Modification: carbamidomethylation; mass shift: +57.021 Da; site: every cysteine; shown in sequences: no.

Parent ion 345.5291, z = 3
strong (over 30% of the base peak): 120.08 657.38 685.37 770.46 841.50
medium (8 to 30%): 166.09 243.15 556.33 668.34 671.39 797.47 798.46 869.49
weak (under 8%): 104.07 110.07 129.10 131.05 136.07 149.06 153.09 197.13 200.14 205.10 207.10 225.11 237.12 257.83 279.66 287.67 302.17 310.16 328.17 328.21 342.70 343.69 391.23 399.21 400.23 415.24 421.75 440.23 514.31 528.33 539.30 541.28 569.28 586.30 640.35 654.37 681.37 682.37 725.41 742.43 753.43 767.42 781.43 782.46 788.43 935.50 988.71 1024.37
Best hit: VGRSREIAF, probability 99%
Mods: none | Formula: C45H75N15O13 | Calculated mass: 1033.5669 Da | Matched intensity: 78% | Bond coverage: 6 of 8 | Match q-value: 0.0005 | Protein: Centrosomal protein of 135 kDa (CEP135, Q66GS9) | Neutral mass: 1033.565 Da
Annotated peaks: b6 at 685.37 | a8 at 841.50 | a6 at 657.38 | immonium F at 120.08 | a7 at 770.46 | y1 at 166.09 | b5 at 556.33 | b7 at 798.46 | b6-NH3 at 668.34 | b8 at 869.49 | y8 at 935.50 | a2 at 129.10 | b4 at 400.23 | b5-NH3 at 539.30 | y2 at 237.12 | a5 at 528.33 | b7-NH3 at 781.43

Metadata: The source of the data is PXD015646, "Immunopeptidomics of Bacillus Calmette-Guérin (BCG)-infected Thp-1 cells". The sample: organism: Homo sapiens infected with Mycobacterium bovis BCG; strain: THP-1; material: macrophage-like cells (PMA-differentiated); treatment: infection with BCG-GFP; extract: HLA class I-bound peptides (W6/32 immunoprecipitation); fraction: pooled odd HPLC fractions. The spectra come from peptides that were not subjected to protease digestion. Instrument = Orbitrap Fusion Lumos.